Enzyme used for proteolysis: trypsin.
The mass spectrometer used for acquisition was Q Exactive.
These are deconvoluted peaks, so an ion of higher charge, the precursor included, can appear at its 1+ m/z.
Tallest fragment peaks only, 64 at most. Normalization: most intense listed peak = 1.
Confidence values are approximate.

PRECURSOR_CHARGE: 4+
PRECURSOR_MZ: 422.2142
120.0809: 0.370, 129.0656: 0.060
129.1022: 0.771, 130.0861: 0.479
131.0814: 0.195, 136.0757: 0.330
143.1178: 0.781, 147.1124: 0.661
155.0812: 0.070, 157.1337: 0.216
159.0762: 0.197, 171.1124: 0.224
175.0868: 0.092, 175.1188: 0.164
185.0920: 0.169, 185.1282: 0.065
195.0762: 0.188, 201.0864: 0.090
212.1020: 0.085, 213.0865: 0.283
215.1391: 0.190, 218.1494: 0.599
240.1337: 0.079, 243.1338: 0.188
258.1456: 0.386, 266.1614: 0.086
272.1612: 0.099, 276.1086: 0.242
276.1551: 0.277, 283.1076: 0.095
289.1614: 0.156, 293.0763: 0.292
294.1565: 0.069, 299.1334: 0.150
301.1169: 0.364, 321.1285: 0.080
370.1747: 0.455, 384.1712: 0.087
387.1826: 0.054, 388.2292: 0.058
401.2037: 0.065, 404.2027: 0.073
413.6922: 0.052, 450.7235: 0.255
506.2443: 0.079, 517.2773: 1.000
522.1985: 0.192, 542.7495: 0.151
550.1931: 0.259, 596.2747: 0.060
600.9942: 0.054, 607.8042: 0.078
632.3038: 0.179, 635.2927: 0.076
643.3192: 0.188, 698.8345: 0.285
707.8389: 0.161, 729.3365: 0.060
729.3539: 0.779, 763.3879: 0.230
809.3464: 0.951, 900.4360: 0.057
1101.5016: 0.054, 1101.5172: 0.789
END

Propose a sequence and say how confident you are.
TGLEAISNHKETEEK
Chance of being right: 0.99

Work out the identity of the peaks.
b10-18(2+) at 517.2773, y9 at 1101.5172, y1-18 at 129.1022, y1 at 147.1124, y1-17 at 130.0861, y2-18 at 258.1456, y12-18(2+) at 698.8345, y2 at 276.1551, y7(2+) at 450.7235, y6 at 763.3879, b2 at 159.0762, a2 at 131.0814, y11(2+) at 643.3192, y12(2+) at 707.8389, y9-17(2+) at 542.7495, b3 at 272.1612, y4 at 506.2443, y10(2+) at 607.8042, y5 at 635.2927, b4 at 401.2037, y7 at 900.4360, y3-18 at 387.1826

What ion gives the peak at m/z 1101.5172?
The m/z 1101.5172 peak is y9, meaning the last 9 residues (SNHKETEEK), charge 1+.

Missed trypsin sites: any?
1, after K10.

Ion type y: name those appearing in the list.
y1, y2, y4, y5, y6, y7, y9, y10, y11 and y12.

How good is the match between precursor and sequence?
Error in ppm: +0.5 (calculated m/z 422.2140).